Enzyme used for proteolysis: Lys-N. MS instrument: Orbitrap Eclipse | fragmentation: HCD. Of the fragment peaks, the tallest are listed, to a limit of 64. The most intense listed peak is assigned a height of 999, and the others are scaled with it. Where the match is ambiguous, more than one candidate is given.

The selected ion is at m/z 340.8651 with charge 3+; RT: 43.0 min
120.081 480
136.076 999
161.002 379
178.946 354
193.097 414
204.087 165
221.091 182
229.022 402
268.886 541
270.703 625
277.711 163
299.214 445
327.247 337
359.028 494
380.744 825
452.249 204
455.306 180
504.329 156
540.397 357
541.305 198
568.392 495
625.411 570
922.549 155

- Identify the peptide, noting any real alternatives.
  KRGIIGYDV
Estimated confidence: high, 98%
Next best: n/a

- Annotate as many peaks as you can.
  455.31	b4
568.39	b5
625.41	b6
452.25	b8 2+
540.40	a5
136.08	Y immonium

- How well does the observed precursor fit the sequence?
  Theoretical m/z = 340.8661, thus error = -2.8 ppm.